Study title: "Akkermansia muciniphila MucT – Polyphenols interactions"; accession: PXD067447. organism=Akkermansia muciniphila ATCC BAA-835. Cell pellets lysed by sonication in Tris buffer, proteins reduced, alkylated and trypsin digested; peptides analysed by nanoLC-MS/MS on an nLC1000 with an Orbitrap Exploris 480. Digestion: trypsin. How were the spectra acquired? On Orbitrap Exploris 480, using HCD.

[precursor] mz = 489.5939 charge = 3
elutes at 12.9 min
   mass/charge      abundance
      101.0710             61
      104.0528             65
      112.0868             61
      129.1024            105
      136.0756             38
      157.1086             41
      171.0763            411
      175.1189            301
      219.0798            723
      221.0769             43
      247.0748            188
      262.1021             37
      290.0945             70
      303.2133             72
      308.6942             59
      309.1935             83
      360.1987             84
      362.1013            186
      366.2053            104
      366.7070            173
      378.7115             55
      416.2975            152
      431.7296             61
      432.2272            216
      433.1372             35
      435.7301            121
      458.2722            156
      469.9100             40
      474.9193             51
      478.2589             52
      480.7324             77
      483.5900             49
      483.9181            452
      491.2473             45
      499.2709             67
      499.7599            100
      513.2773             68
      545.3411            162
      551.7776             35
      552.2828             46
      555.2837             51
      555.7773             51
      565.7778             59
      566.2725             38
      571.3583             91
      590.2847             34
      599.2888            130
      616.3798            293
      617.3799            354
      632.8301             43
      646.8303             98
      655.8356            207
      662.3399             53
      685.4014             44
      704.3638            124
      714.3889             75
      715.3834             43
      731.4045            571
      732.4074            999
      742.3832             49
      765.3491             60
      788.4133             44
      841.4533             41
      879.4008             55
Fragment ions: y1+ +R = 175.12; y3+ +GQ = 360.20; y10++ = 599.29; y11++ +L = 655.84; b4+ = 458.27; b5+ +I = 571.36; b6+ +N = 685.40; b7+ +C = 788.41; b11++ = 646.83; y1-H2O+ = 157.11; y4-NH3+ = 499.27; y5-NH3+ = 662.34; y6-NH3+ = 765.35; y10-H2O++ = 590.28; p-H2O+++ = 483.59; p-NH3+++ = 483.92; imm Q = 101.07; imm R-NH3 = 112.09; imm Y = 136.08
Proposed peptides:
  RLTSINCYRGQR (prob. 99%)
Molecular formula: C60H103N23O18S
Calculated mass: 1465.7572 Da
Error: +1.8 ppm
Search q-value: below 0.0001
Source protein: Small ribosomal subunit protein uS13 (rpsM, B2UNG5)
Taxon: Akkermansia muciniphila
Measured neutral mass: 1465.760 Da
Further peaks fit a co-eluting peptide: DMDAELKR, 2+, precursor 489.24. Ions: b2+ = 247.07; y2+ = 303.21; b3+ = 362.10; y3+ = 416.30; b4+ = 433.14; y4+ = 545.34; y5+ = 616.38; y6+ = 731.40